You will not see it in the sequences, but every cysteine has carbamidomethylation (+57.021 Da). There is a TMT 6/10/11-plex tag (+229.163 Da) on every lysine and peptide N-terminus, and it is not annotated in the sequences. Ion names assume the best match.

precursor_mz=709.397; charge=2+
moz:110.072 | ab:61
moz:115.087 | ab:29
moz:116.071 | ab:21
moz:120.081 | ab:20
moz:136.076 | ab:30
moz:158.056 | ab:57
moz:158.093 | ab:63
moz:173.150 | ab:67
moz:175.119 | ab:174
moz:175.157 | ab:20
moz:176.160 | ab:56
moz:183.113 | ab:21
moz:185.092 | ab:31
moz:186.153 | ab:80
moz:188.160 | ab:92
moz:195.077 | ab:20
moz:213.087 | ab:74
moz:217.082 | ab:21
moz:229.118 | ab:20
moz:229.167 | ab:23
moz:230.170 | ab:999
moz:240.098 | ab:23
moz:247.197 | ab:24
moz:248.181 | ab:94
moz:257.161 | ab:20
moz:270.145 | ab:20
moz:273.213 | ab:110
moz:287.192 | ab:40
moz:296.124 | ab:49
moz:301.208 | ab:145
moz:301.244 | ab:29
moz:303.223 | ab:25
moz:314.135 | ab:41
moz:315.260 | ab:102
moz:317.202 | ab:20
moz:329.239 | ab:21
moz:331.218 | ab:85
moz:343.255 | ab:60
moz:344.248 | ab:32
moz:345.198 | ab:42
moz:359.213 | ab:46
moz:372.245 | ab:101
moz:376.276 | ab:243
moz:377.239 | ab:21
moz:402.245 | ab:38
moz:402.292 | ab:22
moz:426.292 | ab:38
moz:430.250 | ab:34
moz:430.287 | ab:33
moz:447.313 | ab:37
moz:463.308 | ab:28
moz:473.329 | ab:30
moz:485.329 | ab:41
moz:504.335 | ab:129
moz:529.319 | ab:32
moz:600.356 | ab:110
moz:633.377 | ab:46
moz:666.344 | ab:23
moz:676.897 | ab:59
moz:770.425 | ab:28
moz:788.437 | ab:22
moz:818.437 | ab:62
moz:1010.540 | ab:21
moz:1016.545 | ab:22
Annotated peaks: y1-NH3+ (158.093), y1+ (175.119), whole tag (230.170), y2-NH3+ (257.161), a1+ (273.213), b1+ (301.208), a2+ (344.248), b2+ (372.245), y3+ (402.245), b3+ (485.329), b4+ (600.356), b6-H2O+ (770.425), b6+ (788.437), y7+ (818.437), b8+ (1016.545)
Call: AAIDSTVEQVR (confidence 99%)
Mods: only the fixed ones; Molecular formula: C57[13C]4H105N16[15N]O21; Share of listed intensity explained: 46%; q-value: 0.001; Precursor neutral mass: 1416.779 Da; Order not fixed by the main ion series: S5-T6, V7-E8, Q9-V10

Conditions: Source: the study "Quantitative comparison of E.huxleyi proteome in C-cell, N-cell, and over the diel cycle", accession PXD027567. Taxonomy: Emiliania huxleyi. Digestion of the proteins employed trypsin. Acquisition: HCD on Q Exactive HF.